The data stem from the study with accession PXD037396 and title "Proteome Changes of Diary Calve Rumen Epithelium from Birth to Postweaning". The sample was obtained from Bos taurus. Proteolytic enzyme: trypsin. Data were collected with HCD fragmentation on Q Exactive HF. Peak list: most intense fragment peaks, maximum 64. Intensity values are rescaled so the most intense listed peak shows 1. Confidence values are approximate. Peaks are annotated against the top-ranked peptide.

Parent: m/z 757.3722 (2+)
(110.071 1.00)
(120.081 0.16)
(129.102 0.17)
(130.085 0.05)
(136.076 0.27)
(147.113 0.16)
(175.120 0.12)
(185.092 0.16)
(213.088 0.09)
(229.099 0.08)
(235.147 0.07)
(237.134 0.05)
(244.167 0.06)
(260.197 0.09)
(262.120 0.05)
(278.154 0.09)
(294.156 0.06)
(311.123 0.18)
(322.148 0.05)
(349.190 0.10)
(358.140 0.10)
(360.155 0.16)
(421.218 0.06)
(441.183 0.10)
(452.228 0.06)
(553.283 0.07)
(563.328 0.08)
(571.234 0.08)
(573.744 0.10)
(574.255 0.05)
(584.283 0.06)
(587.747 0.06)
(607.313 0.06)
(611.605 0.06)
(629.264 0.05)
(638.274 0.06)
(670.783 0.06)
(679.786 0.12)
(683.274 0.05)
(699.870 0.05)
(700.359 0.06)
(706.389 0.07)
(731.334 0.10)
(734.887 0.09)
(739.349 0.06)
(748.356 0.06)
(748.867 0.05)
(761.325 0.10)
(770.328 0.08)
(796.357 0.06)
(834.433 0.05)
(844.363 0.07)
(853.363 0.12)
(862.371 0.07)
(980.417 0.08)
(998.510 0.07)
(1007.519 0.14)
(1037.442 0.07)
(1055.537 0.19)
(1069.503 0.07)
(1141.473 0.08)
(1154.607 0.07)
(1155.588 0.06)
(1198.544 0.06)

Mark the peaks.
147.113,y1 +K
260.197,y2 +L
998.510,y8
1055.537,y9 +G
1154.607,y10 +V
699.870,y12 2+ +PF
213.088,b2 +DP
360.155,b3 +F
1141.473,b10
571.234,b10 2+
129.102,y1-H2O
130.085,y1-NH3
185.092,a2
748.867,precursor-NH3 2+
110.071,immonium H
120.081,immonium F

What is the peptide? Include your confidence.
DPFVGEHTEEILK - 0.90

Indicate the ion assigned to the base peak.
m/z: 110.071 | Ion: immonium H | Description: the immonium ion of histidine